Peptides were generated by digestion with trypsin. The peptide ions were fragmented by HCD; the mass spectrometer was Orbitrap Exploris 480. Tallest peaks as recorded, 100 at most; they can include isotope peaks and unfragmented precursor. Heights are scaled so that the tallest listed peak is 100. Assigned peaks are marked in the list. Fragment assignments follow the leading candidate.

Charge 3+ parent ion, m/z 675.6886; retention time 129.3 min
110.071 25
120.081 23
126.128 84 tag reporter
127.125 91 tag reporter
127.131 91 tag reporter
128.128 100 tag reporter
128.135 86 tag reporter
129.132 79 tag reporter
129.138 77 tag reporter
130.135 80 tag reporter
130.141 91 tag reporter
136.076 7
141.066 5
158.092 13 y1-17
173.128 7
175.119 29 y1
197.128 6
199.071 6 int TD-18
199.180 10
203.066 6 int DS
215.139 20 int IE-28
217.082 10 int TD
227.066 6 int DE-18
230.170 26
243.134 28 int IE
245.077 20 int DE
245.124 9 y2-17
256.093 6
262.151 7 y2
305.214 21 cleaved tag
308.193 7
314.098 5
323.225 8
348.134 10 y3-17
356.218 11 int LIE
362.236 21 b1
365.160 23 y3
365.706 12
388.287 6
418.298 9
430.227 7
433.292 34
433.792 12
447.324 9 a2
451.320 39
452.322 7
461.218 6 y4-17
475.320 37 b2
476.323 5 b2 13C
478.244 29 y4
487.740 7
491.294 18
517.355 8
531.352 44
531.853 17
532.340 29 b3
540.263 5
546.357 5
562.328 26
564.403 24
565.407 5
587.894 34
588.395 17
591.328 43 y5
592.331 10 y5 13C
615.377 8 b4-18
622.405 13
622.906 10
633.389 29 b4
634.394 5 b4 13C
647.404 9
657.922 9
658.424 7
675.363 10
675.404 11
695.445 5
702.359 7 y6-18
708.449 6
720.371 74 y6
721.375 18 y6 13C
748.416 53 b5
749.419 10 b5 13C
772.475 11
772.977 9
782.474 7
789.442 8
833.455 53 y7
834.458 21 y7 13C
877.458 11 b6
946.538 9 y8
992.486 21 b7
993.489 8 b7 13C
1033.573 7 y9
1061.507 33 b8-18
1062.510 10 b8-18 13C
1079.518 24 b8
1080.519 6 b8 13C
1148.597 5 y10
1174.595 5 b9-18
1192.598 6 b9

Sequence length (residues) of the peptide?
It has 16 residues.

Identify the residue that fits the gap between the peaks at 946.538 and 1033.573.
The residue mass of serine (S) is 87.032, which matches the gap of 87.035.

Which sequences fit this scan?
1. (+304.21)-GLGTDEDSLIEIICSR, probability 0.99

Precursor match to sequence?
Since the calculated m/z is 675.6880, the error works out to +0.9 ppm.